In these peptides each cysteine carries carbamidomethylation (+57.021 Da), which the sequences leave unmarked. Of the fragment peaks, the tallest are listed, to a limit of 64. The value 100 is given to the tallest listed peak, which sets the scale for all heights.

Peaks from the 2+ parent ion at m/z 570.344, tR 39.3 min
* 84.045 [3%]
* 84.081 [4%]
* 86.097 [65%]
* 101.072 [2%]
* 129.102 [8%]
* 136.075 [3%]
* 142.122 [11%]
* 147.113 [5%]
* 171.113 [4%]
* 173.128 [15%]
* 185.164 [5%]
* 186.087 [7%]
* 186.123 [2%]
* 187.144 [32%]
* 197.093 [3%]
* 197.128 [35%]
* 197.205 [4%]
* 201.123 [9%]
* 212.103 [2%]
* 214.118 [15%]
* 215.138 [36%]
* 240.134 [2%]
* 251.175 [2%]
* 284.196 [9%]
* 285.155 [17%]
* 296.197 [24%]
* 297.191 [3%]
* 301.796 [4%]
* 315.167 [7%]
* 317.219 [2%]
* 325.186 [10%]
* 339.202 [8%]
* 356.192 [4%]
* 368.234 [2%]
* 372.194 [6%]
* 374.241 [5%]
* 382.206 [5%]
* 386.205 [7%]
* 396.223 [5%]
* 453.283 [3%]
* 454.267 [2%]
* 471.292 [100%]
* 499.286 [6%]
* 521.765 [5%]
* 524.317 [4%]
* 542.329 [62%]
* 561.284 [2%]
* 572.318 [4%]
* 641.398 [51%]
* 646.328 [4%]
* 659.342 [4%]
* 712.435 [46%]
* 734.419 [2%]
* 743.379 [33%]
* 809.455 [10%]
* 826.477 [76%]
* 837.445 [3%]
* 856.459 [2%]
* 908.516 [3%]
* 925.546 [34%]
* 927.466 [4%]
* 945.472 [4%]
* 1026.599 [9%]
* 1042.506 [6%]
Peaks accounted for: K-NH3 immonium (84.081), L/I immonium (86.097), y1-H2O (129.102), y1 (147.113), int AV (171.113), int TV-CO (173.128), int NA (186.087), int VN-CO (186.123), a2 (187.144), b2-H2O (197.128), int TV (201.123), int PGG (212.103), int VN (214.118), b2 (215.138), int VNA (285.155), b3-H2O (296.197), int TVN (315.167), y3 (317.219), int VAPG (325.186), int AVAP (339.202), int NAVA (356.192), y4 (374.241), int TVNA (386.205), y5-NH3 (454.267), y5 (471.292), b5 (499.286), y6 (542.329), y7 (641.398), y8 (712.435), y9-NH3 (809.455), y9 (826.477), y10-NH3 (908.516), y10 (925.546), y11 (1026.599)
ID: ITVNAVAPGGIK
Probability correct: 99%
Elemental formula: C51H90N14O15
Theoretical neutral mass: 1138.6710 Da
Explained intensity: 83%
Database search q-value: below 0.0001
Observed mass: 1138.673 Da
Residues the ladder does not order: G10-I11

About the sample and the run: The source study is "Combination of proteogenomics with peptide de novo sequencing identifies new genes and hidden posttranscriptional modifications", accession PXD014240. Material from Sordaria macrospora was analysed. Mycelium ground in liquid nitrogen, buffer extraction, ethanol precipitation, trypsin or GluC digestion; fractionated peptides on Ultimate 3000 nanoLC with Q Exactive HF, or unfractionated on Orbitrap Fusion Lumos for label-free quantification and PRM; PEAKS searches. Sample conditions: strain: R19027 (wild type); genotype: wild type; genome: PRJNA391581; material: mycelium; time: 7 days; medium: BMM liquid medium; method: trypsin digestion, pH 8. Proteolytic enzyme: trypsin.